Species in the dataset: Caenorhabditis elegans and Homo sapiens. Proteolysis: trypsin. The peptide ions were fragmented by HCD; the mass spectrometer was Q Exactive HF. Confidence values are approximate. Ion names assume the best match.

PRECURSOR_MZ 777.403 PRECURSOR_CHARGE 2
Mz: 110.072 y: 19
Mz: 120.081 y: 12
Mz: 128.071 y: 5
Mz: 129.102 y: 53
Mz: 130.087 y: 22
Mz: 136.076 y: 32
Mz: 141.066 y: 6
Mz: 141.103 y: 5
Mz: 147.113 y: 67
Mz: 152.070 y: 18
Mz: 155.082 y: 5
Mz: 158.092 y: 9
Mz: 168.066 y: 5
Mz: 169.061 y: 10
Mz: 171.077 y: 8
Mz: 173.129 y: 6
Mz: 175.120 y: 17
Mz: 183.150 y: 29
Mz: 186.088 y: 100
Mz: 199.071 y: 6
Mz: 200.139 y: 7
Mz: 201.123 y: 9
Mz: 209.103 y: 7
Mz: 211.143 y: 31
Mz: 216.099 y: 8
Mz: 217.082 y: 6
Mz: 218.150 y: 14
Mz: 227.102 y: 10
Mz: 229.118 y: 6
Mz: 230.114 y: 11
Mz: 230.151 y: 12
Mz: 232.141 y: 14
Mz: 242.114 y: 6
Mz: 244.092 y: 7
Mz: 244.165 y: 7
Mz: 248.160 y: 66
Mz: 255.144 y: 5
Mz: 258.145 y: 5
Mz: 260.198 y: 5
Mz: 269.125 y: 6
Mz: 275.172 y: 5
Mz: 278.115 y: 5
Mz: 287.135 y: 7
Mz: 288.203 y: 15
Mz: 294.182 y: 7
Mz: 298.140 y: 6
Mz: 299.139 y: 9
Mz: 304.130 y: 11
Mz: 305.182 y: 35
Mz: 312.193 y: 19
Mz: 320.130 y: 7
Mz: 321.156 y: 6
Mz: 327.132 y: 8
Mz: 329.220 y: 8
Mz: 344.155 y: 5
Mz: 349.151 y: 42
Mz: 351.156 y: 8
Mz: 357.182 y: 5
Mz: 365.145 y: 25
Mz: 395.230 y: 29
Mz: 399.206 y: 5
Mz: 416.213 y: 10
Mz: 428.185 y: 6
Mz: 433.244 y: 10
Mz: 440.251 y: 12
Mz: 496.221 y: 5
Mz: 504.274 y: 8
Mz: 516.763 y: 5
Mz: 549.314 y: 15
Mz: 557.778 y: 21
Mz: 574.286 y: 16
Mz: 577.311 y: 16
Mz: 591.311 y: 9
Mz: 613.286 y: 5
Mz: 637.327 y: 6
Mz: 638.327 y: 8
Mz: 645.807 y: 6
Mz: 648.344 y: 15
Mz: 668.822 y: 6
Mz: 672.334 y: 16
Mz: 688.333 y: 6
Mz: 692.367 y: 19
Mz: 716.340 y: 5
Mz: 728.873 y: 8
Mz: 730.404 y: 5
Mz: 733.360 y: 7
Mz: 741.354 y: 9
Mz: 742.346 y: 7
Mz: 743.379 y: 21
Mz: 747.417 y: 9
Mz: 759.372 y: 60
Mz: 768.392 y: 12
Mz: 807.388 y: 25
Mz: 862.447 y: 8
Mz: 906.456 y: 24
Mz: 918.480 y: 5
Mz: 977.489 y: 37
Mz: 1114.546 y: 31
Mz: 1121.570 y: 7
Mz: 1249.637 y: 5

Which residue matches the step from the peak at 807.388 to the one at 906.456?
The two peaks differ by 99.068; this matches valine (V), residue mass 99.068.

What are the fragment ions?
147.113,y1
218.150,y2
305.182,y3
433.244,y4
504.274,y5
591.311,y6
692.367,y7
807.388,y8
906.456,y9
977.489,y10
1114.546,y11
557.778,y11++
672.334,y13++
728.873,y14++
211.143,b2
312.193,b3
440.251,b4
577.311,b5
648.344,b6
747.417,b7
862.447,b8
1121.570,b11
1249.637,b12
668.822,b13++
129.102,y1-H2O
130.087,y1-NH3
200.139,y2-H2O
201.123,y2-NH3
416.213,y4-NH3
574.286,y6-NH3
613.286,y12-NH3++
294.182,b3-H2O
516.763,b10-H2O++
183.150,a2
549.314,a5
768.392,parent-H2O++
199.071,internal DT-H2O
209.103,internal HA
216.099,internal QS
217.082,internal DT
230.114,internal TQ
269.125,internal SAQ-H2O
287.135,internal SAQ
110.072,immonium H

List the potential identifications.
PLTQHAVDTSAQSAK 99%

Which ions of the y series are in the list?
y1, y2, y3, y4, y5, y6, y7, y8, y9, y10, y11, y13 and y14.

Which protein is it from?
RRM domain-containing protein (hrpc-1, Q9TZI2, Caenorhabditis elegans), residues 183 to 197.

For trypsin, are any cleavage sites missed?
Zero missed sites.

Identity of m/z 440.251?
m/z 440.251 is due to b4, that is, the first 4 residues (PLTQ), charge 1+.